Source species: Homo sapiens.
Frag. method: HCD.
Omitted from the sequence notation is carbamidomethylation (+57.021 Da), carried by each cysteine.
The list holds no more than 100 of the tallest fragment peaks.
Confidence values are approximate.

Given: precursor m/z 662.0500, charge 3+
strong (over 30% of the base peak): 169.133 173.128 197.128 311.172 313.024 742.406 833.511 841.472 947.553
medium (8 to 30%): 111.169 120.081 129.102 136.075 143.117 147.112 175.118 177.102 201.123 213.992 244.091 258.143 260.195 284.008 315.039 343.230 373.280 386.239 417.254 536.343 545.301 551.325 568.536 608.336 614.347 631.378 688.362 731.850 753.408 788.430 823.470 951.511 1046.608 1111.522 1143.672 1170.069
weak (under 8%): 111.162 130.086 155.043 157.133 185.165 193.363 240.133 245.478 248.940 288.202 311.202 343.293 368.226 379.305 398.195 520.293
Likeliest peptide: KGTVLDQVPVNPSLYLIK, probability 99%
PTMs: none; Formula: C92H154N22O26; Precursor mass error: -6.2 ppm; Intensity explained: 67%; Residues whose order the peaks leave open: K1-V4, L5-D6, P12-L14
Ion assignments: 129.102 [y1-H2O]; 130.086 [y1-NH3]; 136.075 [Y immonium]; 147.112 [y1]; 169.133 [int VP-CO]; 173.128 [int TV-CO]; 197.128 [int VP]; 201.123 [int TV]; 240.133 [int GTV-H2O]; 244.091 [int DQ]; 258.143 [int GTV]; 260.195 [y2]; 311.172 [int PVN]; 368.226 [b4-H2O]; 373.280 [y3]; 386.239 [b4]; 417.254 [y7^2]; 536.343 [y4]; 608.336 [int PVNPSL]; 614.347 [b6]; 742.406 [b7]; 823.470 [b8-H2O]; 833.511 [y7]; 841.472 [b8]; 947.553 [y8]; 1046.608 [y9]; 1143.672 [y10]